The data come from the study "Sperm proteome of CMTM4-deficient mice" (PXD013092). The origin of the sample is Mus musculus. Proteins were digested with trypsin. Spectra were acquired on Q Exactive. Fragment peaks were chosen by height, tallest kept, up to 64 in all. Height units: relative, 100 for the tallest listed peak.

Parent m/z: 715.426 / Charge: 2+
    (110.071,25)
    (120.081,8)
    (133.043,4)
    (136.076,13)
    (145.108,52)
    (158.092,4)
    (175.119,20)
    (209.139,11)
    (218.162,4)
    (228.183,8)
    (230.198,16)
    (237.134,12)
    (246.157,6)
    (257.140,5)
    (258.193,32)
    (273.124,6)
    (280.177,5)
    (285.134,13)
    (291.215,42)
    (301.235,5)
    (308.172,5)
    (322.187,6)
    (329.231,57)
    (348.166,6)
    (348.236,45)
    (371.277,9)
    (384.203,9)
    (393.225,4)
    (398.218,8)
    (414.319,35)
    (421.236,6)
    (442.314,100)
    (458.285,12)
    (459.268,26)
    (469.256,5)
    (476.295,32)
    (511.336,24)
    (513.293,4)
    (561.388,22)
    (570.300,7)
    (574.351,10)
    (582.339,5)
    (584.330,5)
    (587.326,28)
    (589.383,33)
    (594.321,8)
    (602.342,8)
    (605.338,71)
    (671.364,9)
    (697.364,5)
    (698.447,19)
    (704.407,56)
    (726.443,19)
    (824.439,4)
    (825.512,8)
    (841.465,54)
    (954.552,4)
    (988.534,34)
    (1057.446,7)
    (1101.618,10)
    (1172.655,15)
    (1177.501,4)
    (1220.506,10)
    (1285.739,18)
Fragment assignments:
ion	m/z
y1	291.215
y2	348.236
y3	476.295
y4	605.338
y5	704.407
y6	841.465
y6(2+)	421.236
y7	988.534
y8	1101.618
y9	1172.655
b1	258.193
b2	329.231
b3	442.314
b4	589.383
b5	726.443
b6	825.512
b7	954.552
y3-H2O	458.285
y3-NH3	459.268
y4-H2O	587.326
y6-NH3	824.439
a1	230.198
a2	301.235
a3	414.319
a4	561.388
a5	698.447
internal-HV-CO	209.139
internal-HV	237.134
internal-FH-CO	257.140
internal-FH	285.134
internal-FHV	384.203
internal-LFH	398.218
internal-ALFH	469.256
imm. H	110.071
imm. F	120.081
intact tag	145.108
Possible sequences: {"[iTRAQ4plex]-LALFHVEQGK[iTRAQ4plex]": "99%"}
Modifications: an iTRAQ 4-plex tag on the N-terminus and an iTRAQ 4-plex tag on K10
Molecular formula: C61[13C]6H108N16[15N]2O16
Share of listed intensity explained: 81%
Bond coverage: 9 of 9
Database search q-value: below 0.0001
Protein: Isoaspartyl peptidase/L-asparaginase (Asrgl1, Q8C0M9)
Position in protein: 250-259
Taxon: Mus musculus
Measured neutral mass: 1428.837 Da